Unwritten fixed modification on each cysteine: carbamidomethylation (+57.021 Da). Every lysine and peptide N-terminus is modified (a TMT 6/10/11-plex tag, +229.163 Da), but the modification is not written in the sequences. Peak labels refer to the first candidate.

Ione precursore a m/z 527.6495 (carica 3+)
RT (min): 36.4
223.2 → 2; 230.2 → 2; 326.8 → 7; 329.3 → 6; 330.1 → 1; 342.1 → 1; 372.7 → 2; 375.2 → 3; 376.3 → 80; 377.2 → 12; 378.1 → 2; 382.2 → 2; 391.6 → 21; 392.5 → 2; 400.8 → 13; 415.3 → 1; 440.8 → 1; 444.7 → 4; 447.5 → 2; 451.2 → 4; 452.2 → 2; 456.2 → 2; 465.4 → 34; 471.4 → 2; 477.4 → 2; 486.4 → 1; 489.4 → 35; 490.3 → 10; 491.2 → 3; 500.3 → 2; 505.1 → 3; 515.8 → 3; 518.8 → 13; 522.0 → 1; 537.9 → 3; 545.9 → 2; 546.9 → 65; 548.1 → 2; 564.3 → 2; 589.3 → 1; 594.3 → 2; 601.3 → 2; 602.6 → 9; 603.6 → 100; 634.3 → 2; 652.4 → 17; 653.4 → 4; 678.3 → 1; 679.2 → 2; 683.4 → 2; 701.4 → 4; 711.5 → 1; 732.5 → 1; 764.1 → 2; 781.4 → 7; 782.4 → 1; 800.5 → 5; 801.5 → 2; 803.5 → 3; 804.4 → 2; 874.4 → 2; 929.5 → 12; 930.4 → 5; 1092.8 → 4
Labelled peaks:
376.3	y1
489.4	y2
652.4	y3
326.8	y3 2+
781.4	y4
329.3	b1
701.4	b5
800.5	b6
400.8	b6 2+
929.5	b7
465.4	b7 2+
546.9	b8 2+
603.6	b9 2+
683.4	b5-H2O
537.9	b8-H2O 2+
391.6	b6-H2O 2+ or y4 2+
377.2	y1 13C
490.3	y2 13C
653.4	y3 13C
782.4	y4 13C
801.5	b6 13C
930.4	b7 13C
Interpretation: VPSSTVEYLK (prob. 0.99)
Modifications: only the fixed ones; Formula: C67[13C]8H123N13[15N]2O21; Calculated monoisotopic mass: 1579.9227 Da; Explained intensity: 81%; Bonds covered: 6 of 9; Protein's organism: Homo sapiens

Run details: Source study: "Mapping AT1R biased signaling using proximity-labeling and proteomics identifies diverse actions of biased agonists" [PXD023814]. The sample is from Homo sapiens. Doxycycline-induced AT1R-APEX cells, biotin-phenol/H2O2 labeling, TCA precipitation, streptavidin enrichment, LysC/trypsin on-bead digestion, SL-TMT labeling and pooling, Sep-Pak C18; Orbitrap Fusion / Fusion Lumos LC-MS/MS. Sample conditions: material: cells (streptavidin-enriched proximity-labeled proteins); genotype: doxycycline-inducible AT1R-APEX overexpression; extract: biotin-streptavidin enrichment; method: TMT multiplexed labeling, Orbitrap. Peptides were generated by digestion with trypsin. Fragmentation mode: CID. The fragment scans are low resolution (about ±0.5 m/z).